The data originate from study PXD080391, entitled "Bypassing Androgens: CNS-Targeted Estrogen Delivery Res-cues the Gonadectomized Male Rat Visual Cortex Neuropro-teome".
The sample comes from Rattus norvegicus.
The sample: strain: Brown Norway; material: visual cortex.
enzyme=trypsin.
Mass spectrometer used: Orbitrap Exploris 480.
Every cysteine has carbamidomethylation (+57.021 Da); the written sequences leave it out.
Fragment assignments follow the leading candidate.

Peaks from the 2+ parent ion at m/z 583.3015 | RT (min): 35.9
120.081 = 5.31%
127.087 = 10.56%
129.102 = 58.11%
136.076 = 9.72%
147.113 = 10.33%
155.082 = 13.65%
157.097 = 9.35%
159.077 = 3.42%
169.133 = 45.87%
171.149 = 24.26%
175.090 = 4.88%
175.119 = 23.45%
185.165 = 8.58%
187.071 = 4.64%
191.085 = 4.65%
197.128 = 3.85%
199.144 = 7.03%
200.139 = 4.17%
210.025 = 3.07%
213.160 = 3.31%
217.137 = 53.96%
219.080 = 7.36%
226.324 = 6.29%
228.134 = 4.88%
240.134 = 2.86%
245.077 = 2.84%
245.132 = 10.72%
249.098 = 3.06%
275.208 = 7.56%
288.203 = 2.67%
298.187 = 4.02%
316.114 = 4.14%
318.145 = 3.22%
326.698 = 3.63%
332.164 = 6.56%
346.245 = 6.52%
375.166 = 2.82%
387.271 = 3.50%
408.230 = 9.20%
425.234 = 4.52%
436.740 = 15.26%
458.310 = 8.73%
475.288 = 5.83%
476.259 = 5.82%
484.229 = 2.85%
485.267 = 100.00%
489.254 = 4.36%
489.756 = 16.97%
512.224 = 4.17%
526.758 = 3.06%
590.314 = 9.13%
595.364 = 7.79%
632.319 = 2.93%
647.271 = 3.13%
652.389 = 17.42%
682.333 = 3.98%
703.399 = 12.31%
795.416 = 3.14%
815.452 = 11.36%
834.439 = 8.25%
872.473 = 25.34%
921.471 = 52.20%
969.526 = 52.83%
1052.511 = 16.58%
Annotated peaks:
  147.113 y1 +K
  275.208 y2 +K
  346.245 y3 +A
  475.288 y4 +E
  590.314 y5 +D
  703.399 y6 +I
  834.439 y7 +M
  921.471 y8 +S
  1052.511 y9 +M
  526.758 y9^2
  245.132 b2 +IM
  332.164 b3 +S
  129.102 y1-H2O
  217.137 a2
  316.114 internal DEA
Peptide call: IMSMIDEAKK
Certainty: almost certain, 99%
Other possibilities: nothing close
Modified residues: none
Molecular formula: C49H88N12O16S2
Calculated mass: 1164.5883 Da
Bond coverage: 9 of 9
From protein: Apolipoprotein A-I (Apoa1, P04639)
Residues: 246-255
Protein's organism: Rattus norvegicus
Order not shown by the fragments: none